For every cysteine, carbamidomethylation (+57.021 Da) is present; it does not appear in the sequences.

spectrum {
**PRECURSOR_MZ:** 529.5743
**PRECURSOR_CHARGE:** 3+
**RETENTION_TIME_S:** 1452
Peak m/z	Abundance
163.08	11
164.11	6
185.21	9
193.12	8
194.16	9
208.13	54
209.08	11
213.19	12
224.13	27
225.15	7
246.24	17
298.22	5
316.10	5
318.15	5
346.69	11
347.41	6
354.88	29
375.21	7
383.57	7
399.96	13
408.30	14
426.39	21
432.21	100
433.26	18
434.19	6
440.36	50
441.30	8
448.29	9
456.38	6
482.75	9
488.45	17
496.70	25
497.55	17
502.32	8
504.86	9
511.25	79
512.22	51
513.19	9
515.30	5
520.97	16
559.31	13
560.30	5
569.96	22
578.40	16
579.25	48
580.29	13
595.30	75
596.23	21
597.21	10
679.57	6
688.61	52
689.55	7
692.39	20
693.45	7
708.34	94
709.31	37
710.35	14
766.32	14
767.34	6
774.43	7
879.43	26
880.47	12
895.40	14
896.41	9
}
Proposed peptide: YHFNM[+15.9949]GLLM[+31.9898]GEAR
Certainty: 0.90
Formula: C68H103N19O21S2
Monoisotopic mass: 1585.7017 Da
Share of listed intensity explained: 37%
Bond coverage: 7 of 12
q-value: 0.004
Neutral mass: 1585.701 Da
Peak labels: y4 at 432.21 | y6 at 708.34 | y5 at 595.30 | y6(2+) at 354.88 | b7 at 879.43 | b8(2+) at 496.70 | y5 13C at 596.23 | y4 13C at 433.26 | y2 at 246.24 | b9(2+) at 578.40 | b6 at 766.32 | b7 13C at 880.47 | b3 at 448.29 | b6(2+) at 383.57 | y3 at 375.21 | b6 13C at 767.34 | y5(2+) at 298.22

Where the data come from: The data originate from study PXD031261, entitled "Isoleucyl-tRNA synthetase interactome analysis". This sample is of Homo sapiens origin. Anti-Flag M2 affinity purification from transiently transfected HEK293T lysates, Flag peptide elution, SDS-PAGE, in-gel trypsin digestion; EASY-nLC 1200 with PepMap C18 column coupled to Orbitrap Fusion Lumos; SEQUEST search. Enzymatic digestion was performed using trypsin. Fragmentation by CID; spectra measured on Orbitrap Fusion Lumos. Fragment tolerance: 0.5 m/z.